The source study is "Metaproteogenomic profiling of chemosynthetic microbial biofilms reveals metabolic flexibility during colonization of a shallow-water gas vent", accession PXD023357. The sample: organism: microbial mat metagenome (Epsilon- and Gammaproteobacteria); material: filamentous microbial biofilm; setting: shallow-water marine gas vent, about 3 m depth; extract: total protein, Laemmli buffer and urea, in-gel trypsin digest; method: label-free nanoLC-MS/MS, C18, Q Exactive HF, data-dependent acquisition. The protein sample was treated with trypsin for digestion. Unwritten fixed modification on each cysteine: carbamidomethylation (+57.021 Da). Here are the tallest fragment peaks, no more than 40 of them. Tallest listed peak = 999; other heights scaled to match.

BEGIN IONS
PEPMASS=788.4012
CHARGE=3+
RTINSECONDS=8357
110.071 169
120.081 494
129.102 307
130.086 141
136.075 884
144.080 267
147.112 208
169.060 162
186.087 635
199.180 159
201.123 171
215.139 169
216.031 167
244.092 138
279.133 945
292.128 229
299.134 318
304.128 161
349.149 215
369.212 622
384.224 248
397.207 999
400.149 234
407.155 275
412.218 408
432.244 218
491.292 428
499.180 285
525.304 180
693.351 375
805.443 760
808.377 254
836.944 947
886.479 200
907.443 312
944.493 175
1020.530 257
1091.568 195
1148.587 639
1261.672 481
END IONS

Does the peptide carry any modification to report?
Yes. Modification(s): deamidation on N18.

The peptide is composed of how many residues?
22 residues long.

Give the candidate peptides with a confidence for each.
ANYQDVPSNIIGAIVDSN(deam)STRK (98%)

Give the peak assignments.
836.94 y(16)(2+); 136.08 Y immonium; 1148.59 y(11); 186.09 b(2); 1261.67 y(12); 491.29 y(4); 412.22 internal PSNI; 693.35 y(6); 299.13 internal PSN; 907.44 y(8); 129.10 y(1)-18; 407.16 internal YQD; 1020.53 y(9); 808.38 y(7); 292.13 internal YQ; 349.15 b(3); 147.11 y(1); 886.48 y(17)(2+); 1091.57 y(10); 525.30 internal PSNII; 169.06 b(2)-17; 130.09 y(1)-17; 244.09 internal QD

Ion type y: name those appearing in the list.
y1, y4, y6, y7, y8, y9, y10, y11, y12, y16 and y17.

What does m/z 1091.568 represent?
It is y(10) at m/z 1091.568: the last 10 residues (AIVDSNSTRK), charge 1+.

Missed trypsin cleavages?
1, after R21.